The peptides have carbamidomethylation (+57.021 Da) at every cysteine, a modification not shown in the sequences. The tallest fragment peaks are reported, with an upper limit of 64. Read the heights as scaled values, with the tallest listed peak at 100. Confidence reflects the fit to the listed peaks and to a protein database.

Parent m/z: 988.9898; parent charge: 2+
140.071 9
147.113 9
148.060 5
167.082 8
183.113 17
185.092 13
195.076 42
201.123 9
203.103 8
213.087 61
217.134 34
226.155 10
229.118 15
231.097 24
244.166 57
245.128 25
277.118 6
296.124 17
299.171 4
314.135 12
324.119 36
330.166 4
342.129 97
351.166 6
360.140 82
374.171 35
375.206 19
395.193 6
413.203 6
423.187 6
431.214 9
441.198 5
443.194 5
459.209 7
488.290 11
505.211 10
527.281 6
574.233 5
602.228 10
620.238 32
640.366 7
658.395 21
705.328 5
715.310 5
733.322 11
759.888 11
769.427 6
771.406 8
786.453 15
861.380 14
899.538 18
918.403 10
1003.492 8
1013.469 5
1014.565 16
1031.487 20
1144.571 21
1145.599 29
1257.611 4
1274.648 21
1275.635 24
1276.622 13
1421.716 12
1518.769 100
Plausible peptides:
#1 ETEVPFEMDIQGLLMPK [99%]
PTMs: none | Elemental formula: C88H141N19O28S2 | Explained intensity: 71% | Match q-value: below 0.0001 | Stretches of unproven order: E1-T2, G12-L13
Assignments:
- y1, 147.11
- int(EV-CO), 201.12
- a2, 203.10
- b2-H2O, 213.09
- int(PF-CO), 217.13
- y2-H2O, 226.16
- int(EV), 229.12
- b2, 231.10
- y2, 244.17
- int(PF), 245.13
- int(FE), 277.12
- int(IQG), 299.17
- int(TEV), 330.17
- b3-H2O, 342.13
- b3, 360.14
- int(PFE), 374.17
- y3, 375.21
- a4, 431.21
- b4-H2O, 441.20
- b4, 459.21
- y4, 488.29
- int(PFEM), 505.21
- int(PFEMD), 620.24
- y6, 658.40
- int(PFEMDI), 733.32
- y13++, 759.89
- y7-NH3, 769.43
- y7, 786.45
- y8, 899.54
- y9, 1014.57
- y10, 1145.60
- y11-NH3, 1257.61
- y11, 1274.65
- y12, 1421.72
- y13, 1518.77

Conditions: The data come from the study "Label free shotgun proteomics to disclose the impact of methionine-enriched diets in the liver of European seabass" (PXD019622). Sample organism: Dicentrarchus labrax. Recorded for this sample: material: liver; time: 85 days of feeding. enzyme=trypsin. These spectra were measured on Q Exactive.